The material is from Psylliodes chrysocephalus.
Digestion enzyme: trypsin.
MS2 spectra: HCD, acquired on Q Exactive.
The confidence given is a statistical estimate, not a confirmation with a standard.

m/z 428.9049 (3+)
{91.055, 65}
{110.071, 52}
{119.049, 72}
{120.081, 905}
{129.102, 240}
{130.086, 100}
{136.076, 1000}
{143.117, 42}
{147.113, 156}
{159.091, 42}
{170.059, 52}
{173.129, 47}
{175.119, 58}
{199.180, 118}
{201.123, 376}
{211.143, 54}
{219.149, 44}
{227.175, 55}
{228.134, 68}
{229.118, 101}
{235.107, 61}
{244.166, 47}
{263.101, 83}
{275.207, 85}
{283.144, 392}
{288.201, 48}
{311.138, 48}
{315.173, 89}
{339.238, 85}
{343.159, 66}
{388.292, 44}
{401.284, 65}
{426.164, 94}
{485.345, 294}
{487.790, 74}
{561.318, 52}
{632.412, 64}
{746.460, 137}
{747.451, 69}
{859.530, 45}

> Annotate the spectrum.
y1 +K 147.113, y2 +K 275.207, y3 +L 388.292, y4 +P 485.345, y5 +F 632.412, y6 +N 746.460, y7 +I 859.530, y8(2+) +D 487.790, y9(2+) +F 561.318, b2 +YF 311.138, b3 +D 426.164, y1-H2O 129.102, y1-NH3 130.086, a2 283.144, internal DI-CO 201.123, internal PL 211.143, internal IN 228.134, internal DI 229.118, internal FD-CO 235.107, internal FD 263.101, internal PLK 339.238, internal DIN 343.159, immonium F 120.081, immonium Y 136.076

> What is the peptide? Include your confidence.
YFDINFPLKK
Probability: 0.99